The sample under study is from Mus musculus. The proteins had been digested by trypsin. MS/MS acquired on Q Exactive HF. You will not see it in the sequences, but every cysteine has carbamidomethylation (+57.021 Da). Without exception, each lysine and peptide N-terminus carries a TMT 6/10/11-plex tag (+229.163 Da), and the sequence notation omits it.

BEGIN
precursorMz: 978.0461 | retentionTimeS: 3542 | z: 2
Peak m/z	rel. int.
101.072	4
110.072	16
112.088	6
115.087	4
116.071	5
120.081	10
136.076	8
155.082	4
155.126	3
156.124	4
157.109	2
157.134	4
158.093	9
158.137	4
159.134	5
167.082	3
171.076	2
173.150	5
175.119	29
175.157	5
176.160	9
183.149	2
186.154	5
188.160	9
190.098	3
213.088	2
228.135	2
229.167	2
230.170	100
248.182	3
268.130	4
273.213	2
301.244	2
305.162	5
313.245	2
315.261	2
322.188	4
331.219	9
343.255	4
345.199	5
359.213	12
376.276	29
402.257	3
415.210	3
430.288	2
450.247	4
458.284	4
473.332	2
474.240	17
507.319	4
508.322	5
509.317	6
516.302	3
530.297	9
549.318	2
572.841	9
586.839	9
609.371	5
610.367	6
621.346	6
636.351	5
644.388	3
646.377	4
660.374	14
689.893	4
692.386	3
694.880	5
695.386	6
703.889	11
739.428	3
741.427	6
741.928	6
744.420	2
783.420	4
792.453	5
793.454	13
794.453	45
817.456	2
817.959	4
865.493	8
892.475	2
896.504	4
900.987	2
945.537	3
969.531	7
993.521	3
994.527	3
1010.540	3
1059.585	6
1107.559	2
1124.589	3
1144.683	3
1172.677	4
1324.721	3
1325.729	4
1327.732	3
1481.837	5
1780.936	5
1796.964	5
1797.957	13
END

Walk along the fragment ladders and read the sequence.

The precursor, m/z 978.0461 with charge state 2+, has neutral mass 1954.078 Da.

y series, read from the C-terminus, starting from water plus a proton (19.018):
y1 175.119: +156.101 = R
y2 322.188: +147.069 = F
y3 450.247: +128.059 = Q
y4 549.318: +99.071 = V
y5 636.351: +87.033 = S
y6 783.420: +147.069 = F
y7 896.504: +113.084 = L/I
y8 1010.540: +114.036 = N
y9 1124.589: +114.049 = N
y10 1481.837: +357.248 = K(+229.16)
The gap from the last y ion to the whole peptide (MH+) is 473.25, which corresponds to a gap, perhaps D + E, or M(+15.99) + P, after taking off the terminal +229.16

b series read N-terminus first; origin at a proton (1.007):
b1 359.213: +358.206 = E with the terminal +229.16
b2 474.240: +115.027 = D
b4 945.537: +471.297 = a gap, perhaps K(+229.16) + N
b5 1059.585: +114.048 = N
b6 1172.677: +113.092 = L/I

The matched peptide is EDKNNLFSVQFR, calculated mass 1954.068 Da. The ladders do not distinguish L from I.

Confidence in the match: confident
Annotated peaks: 175.12 y1, 322.19 y2, 450.25 y3, 549.32 y4, 636.35 y5, 783.42 y6, 896.50 y7, 1010.54 y8, 1124.59 y9, 1481.84 y10, 741.43 y10++, 359.21 b1, 474.24 b2, 945.54 b4, 1059.59 b5, 1172.68 b6, 586.84 b6++, 660.37 b7++, 703.89 b8++, 817.46 b10++, 157.11 y1-H2O, 158.09 y1-NH3, 305.16 y2-NH3, 993.52 y8-NH3, 1107.56 y9-NH3, 694.88 b8-H2O++, 695.39 b8-NH3++, 744.42 b9-H2O++, 331.22 a1, 1144.68 a6, 969.53 precursor-NH3++, 101.07 imm. Q, 112.09 imm. R-NH3, 120.08 imm. F, 230.17 whole tag, 741.93 y10++ M+1, 994.53 y8-NH3 M+1